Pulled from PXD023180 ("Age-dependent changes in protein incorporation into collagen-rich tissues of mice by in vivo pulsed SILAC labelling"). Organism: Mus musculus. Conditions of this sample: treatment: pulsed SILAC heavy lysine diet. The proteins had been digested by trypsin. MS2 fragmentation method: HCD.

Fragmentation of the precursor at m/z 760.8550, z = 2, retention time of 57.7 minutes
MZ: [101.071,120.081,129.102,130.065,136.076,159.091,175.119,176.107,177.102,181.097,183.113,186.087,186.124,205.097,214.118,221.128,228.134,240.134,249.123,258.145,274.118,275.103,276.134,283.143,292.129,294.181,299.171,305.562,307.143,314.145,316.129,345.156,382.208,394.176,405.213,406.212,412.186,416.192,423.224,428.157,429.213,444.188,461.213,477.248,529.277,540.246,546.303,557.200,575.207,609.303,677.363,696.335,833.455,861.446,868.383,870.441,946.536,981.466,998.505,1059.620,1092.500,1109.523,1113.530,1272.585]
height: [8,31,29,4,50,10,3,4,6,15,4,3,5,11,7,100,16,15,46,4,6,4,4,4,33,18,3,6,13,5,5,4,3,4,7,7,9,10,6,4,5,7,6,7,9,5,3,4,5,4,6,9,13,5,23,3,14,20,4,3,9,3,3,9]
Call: TFYQIGDSWEKF
Probability: 0.99
Lower-ranked matches: none close
Modified residues: none
Calculated mass: 1519.6983 Da
Mass error: -1.9 ppm
Explained intensity: 62%
Cleavages seen: 8 of 11
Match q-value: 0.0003
Taxon: Mus musculus
Measured neutral mass: 1519.695 Da
Termini: one end was not made by the enzyme
Stretches of unproven order: T1-F2, G6-D7, K11-F12
Identified fragments: 101.071 is imm. Q, 120.081 is imm. F, 136.076 is imm. Y, 159.091 is imm. W, 221.128 is a2, 240.134 is int. EK-H2O, 249.123 is b2, 258.145 is int. EK, 274.118 is int. SW, 292.129 is int. YQ, 294.181 is y2, 299.171 is int. QIG, 316.129 is int. WE, 394.176 is b3-H2O, 405.213 is y3-H2O, 412.186 is b3, 423.224 is y3, 540.246 is b4, 609.303 is y4, 696.335 is y5, 868.383 is y7, 981.466 is y8, 1092.500 is y9-NH3, 1109.523 is y9, 1272.585 is y10